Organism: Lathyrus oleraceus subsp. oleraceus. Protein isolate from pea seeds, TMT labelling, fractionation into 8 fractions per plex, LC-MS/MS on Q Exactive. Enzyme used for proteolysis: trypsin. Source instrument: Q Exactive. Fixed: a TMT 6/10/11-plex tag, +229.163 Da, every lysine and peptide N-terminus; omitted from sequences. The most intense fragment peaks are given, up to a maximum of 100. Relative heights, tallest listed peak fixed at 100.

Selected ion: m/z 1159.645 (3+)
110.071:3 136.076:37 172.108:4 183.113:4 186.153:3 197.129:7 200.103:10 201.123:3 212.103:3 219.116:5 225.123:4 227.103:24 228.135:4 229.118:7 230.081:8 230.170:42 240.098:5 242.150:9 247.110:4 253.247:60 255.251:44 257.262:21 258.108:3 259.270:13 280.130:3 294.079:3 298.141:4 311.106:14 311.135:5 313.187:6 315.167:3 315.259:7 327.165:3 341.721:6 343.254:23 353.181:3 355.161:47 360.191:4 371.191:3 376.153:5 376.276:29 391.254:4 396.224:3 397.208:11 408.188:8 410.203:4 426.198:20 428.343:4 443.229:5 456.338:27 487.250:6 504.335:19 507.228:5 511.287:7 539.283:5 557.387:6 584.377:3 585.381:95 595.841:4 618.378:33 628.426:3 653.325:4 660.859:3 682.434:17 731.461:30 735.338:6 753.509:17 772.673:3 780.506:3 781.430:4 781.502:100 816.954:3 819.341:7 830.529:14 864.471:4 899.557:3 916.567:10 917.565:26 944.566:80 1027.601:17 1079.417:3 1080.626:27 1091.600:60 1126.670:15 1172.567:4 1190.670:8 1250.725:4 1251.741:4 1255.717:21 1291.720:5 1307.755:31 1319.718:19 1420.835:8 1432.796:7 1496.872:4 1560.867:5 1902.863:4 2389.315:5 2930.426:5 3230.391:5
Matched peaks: 136.08: Imm-Y, 172.11: internal-QA-CO, 197.13: internal-PV, 200.10: internal-QA, 201.12: internal-VE-CO, 219.12: internal-M[Oxidation]V-CO, 227.10: internal-EP, 228.14: internal-LN, 229.12: internal-VE, 230.17: intact tag, 240.10: internal-EQ-H2O, 242.15: internal-IQ, 247.11: internal-M[Oxidation]V, 258.11: internal-EQ, 280.13: internal-APE-H2O, 298.14: internal-APE, 311.11: internal-YM[Oxidation], 313.19: internal-IQA, 315.26: a1+, 343.25: b1+, 353.18: internal-EIQ-H2O, 355.16: internal-PEQ, 360.19: internal-PVY, 371.19: internal-EIQ, 376.15: internal-M[Oxidation]VE, 376.28: y1+, 426.20: internal-QAPE, 428.34: a2+, 456.34: b2+, 504.34: y2+, 507.23: internal-PVYM[Oxidation], 539.28: internal-PEQAL, 557.39: a3+, 585.38: b3+, 618.38: y3+, 682.43: b4+, 731.46: y4+, 735.34: internal-PVYM[Oxidation]VE, 753.51: a5+, 781.50: b5+, 830.53: y5+, 899.56: y6-H2O+, 916.57: a6+, 917.57: y6+, 944.57: b6+, 1027.60: b7-CH4SO+, 1080.63: y7+, 1091.60: b7+, 1126.67: b8-CH4SO+, 1190.67: b8+, 1250.73: y9+, 1255.72: b9-CH4SO+, 1291.72: a9+, 1307.76: y10+, 1319.72: b9+, 1420.84: y11+, 1432.80: b10+, 1560.87: b11+
Call: LLEPVYM[Oxidation]VEIQAPEQALGGIYSVLNQK 0.99
Molecular formula: C153[13C]8H260N34[15N]2O46S; Explained intensity: 78%; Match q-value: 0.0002; Neutral mass: 3475.913 Da; Order taken from the database: A12-A16, G19-I20